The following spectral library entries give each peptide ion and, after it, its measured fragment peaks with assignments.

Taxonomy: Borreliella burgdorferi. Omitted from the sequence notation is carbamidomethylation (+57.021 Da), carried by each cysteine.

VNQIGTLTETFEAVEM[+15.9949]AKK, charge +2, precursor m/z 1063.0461
[129.102,24] <y1-H2O>
[136.076,23]
[147.763,11]
[147.781,17]
[147.790,11]
[214.119,26] <b2>
[214.155,11]
[243.109,26] <int NQ>
[244.165,10]
[325.151,12] <b3-NH3>
[342.178,100] <b3>
[410.241,11]
[429.284,9] <y4-CH4SO>
[455.263,9] <b4>
[493.280,15] <y4>
[558.325,11] <y5-CH4SO>
[622.325,15] <y5>
[721.391,13] <y6>
[728.428,9] <y7-CH4SO>
[792.430,16] <y7>
[921.473,18] <y8>
[1004.541,10] <y9-CH4SO>
[1068.541,13] <y9>
[1105.588,19] <y10-CH4SO>
[1169.590,21] <y10>
[1234.633,21] <y11-CH4SO>
[1298.631,33] <y11>
[1335.681,41] <y12-CH4SO>
[1381.667,9] <y12-H2O>
[1399.678,59] <y12>
[1448.765,19] <y13-CH4SO>
[1512.764,24] <y13>
[1549.812,14] <y14-CH4SO>
[1588.826,9]
[1606.831,69] <y15-CH4SO>
[1613.807,13] <y14>
[1652.815,14] <y15-H2O>
[1670.829,67] <y15>
[1719.908,13] <y16-CH4SO>
[1783.910,15] <y16>
Certainty: almost certain